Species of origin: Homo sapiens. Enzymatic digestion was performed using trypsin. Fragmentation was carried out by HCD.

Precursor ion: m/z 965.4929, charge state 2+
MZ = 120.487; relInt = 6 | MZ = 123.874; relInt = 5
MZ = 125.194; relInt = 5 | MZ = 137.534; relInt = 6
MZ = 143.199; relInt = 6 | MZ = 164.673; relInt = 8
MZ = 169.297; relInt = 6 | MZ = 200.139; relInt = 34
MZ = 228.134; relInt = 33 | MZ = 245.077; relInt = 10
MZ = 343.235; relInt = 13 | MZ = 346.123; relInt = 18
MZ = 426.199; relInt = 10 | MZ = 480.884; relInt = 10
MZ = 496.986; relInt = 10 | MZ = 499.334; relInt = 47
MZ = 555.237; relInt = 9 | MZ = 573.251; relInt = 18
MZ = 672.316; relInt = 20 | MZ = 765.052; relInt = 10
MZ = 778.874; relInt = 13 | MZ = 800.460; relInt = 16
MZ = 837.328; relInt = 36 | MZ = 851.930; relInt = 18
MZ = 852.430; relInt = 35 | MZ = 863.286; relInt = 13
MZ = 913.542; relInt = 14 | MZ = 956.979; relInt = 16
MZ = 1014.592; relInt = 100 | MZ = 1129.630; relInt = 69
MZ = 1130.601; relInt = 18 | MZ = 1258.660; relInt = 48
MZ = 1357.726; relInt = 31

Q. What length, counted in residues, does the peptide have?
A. 17 residues.

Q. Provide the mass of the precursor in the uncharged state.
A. It is 1928.971 Da, since (m/z − 1.00728) × 2 gives that value.

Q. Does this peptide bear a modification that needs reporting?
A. Yes, the peptide has deamidation on N8.

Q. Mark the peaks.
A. 343.235 y3; 499.334 y4; 800.460 y7; 913.542 y8; 1014.592 y9; 1129.630 y10; 1258.660 y11; 1357.726 y12; 851.930 y15²⁺; 228.134 b2; 573.251 b5; 672.316 b6; 426.199 b4-H2O; 555.237 b5-H2O; 200.139 a2; 956.979 p-NH3²⁺; 245.077 internal-EN(deam); 346.123 internal-SEE; 852.430 y15²⁺ M+1

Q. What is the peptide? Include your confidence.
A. NLSEEVEN(deam)TISVDRPVK [very strong, 99%]

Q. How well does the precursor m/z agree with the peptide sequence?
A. theoretical_mz=965.4918; error=+1.1 ppm.

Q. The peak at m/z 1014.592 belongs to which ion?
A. What appears at m/z 1014.592 is y9, namely the last 9 residues (TISVDRPVK), charge 1+.

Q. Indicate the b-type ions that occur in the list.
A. b2, b5 and b6.